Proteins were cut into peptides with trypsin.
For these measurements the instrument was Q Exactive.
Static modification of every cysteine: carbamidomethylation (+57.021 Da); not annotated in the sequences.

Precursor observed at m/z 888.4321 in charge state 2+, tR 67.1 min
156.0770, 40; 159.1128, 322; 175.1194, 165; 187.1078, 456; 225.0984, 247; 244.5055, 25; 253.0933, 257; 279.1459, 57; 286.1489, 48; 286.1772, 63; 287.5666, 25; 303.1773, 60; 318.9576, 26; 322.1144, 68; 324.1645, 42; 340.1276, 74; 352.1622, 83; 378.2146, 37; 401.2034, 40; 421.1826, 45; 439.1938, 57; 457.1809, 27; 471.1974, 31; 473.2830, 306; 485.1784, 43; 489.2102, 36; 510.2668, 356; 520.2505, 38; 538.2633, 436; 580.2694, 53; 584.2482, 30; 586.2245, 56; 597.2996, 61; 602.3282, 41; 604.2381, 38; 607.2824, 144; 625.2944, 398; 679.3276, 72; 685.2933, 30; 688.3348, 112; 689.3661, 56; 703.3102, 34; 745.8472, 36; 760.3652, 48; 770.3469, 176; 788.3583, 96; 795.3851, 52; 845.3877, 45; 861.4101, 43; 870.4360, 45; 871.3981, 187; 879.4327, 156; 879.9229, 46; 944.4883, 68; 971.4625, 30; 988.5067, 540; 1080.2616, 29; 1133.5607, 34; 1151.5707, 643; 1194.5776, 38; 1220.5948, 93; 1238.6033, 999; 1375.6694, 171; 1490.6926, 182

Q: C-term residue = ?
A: R (arginine).

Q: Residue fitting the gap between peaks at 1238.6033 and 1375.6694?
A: The peaks are 137.0661 apart, matching histidine (H) with residue mass 137.0589.

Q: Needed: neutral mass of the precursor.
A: 1774.850 Da, found by subtracting 1.00728 from the m/z and multiplying the difference by 2.

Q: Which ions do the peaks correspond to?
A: 1238.6033 is y_11, 1151.5707 is y_10, 988.5067 is y_9, 187.1078 is b_2, 538.2633 is b_5, 625.2944 is b_6, 510.2668 is a_5, 159.1128 is a_2, 473.2830 is y_4, 253.0933 is internal DH, 225.0984 is internal HS, 871.3981 is b_8-H2O, 1490.6926 is y_13, 770.3469 is b_7-H2O, 1375.6694 is y_12, 175.1194 is y_1, 879.4327 is parent-H2O++, 607.2824 is b_6-H2O, 688.3348 is y_12++, 788.3583 is b_7, 1220.5948 is y_11-H2O, 352.1622 is internal VDH, 340.1276 is internal DHS, 679.3276 is y_12-H2O++, 322.1144 is internal DHS-H2O, 286.1772 is b_3, 597.2996 is a_6, 303.1773 is y_2, 439.1938 is internal VDHS, 689.3661 is y_6, 795.3851 is y_14++, 760.3652 is a_7, 286.1489 is y_2-NH3, 879.9229 is parent-NH3++, 870.4360 is y_8-NH3, 602.3282 is y_5, 401.2034 is b_4, 520.2505 is b_5-H2O, 489.2102 is internal HSYT, 745.8472 is y_13++, 1133.5607 is y_10-H2O

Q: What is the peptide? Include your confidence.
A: SVVDHSYTPTSEGLQR (very high, 99%)

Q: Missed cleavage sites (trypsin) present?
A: No.

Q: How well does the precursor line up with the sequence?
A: Error +0.6 ppm vs. calculated m/z 888.4316.

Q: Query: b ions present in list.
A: b2, b3, b4, b5, b6 and b7.

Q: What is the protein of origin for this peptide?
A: Pentacotripeptide-repeat region of PRORP domain-containing protein (LtaPh_2904451, A0A640KL19, Leishmania tarentolae), residues 312 to 327.